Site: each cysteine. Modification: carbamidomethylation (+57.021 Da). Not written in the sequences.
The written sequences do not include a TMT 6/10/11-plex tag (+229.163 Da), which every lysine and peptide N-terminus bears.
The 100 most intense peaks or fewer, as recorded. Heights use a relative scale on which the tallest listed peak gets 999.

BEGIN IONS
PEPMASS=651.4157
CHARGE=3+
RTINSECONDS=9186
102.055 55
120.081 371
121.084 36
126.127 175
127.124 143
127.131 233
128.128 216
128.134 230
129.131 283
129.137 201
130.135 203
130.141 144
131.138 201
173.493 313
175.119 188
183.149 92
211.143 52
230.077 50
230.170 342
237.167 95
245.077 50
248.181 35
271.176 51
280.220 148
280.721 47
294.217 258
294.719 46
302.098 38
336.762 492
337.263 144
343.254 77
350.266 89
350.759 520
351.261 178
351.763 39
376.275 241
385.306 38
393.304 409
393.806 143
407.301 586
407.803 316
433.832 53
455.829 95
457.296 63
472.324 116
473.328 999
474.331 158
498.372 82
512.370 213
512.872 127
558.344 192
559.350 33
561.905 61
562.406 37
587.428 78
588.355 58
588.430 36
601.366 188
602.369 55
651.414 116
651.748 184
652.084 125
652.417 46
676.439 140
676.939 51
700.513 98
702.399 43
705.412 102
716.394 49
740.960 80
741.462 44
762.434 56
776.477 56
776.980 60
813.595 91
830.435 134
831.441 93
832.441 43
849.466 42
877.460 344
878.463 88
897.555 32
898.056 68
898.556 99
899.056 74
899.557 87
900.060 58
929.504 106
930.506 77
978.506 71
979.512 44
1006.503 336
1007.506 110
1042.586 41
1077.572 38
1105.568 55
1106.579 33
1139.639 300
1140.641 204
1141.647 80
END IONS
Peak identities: 102.055 is E immonium, 126.127 is reporter ion, 127.124 is reporter ion, 127.131 is reporter ion, 128.128 is reporter ion, 128.134 is reporter ion, 129.131 is reporter ion, 129.137 is reporter ion, 130.135 is reporter ion, 130.141 is reporter ion, 131.138 is reporter ion, 175.119 is y_1, 230.170 is whole tag, 271.176 is y_2-17, 294.217 is b_1(2+), 294.719 is b_1(2+) 13C, 350.759 is b_2(2+), 351.261 is b_2(2+) 13C, 351.763 is b_2(2+) 13C2, 407.301 is b_3(2+), 407.803 is b_3(2+) 13C, 455.829 is b_4(2+), 472.324 is y_4, 512.370 is b_5(2+), 512.872 is b_5(2+) 13C, 561.905 is b_6(2+), 562.406 is b_6(2+) 13C, 587.428 is b_1, 588.430 is b_1 13C, 601.366 is y_5, 602.369 is y_5 13C, 651.414 is prec(3+), 651.748 is prec(3+) 13C, 652.084 is prec(3+) 13C2, 652.417 is prec(3+) 13C3, 676.439 is b_8(2+), 676.939 is b_8(2+) 13C, 700.513 is b_2, 716.394 is y_6, 740.960 is b_9(2+), 741.462 is b_9(2+) 13C, 776.477 is b_10(2+), 776.980 is b_10(2+) 13C, 813.595 is b_3, 830.435 is y_7, 831.441 is y_7 13C, 832.441 is y_7 13C2, 929.504 is y_8, 930.506 is y_8 13C, 1042.586 is y_9, 1139.639 is y_10, 1140.641 is y_10 13C, 1141.647 is y_10 13C2
ID: KLLPLVNDEALIR (prob. 99%)
Calculated mass: 1951.2236 Da | Explained intensity: 55% | Backbone bonds with an ion: 11 of 12 | Neutral mass: 1951.225 Da | Order taken from the database: none
Likely interfering peptide: LNTFGDEVFNDPK [z=3] - 376.275 is y_1, 457.296 is b_2, 473.328 is y_2, 558.344 is b_3, 588.355 is y_3, 702.399 is y_4, 705.412 is b_4, 762.434 is b_5, 849.466 is y_5, 877.460 is b_6, 1006.503 is b_7, 1077.572 is y_7, 1105.568 is b_8

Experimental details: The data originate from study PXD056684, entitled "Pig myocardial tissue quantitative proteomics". Derived from Sus scrofa domesticus. Sample conditions: strain: Large White; material: myocardial tissue. Peptides were generated by digestion with trypsin. Fragmentation by HCD; spectra measured on Orbitrap Fusion.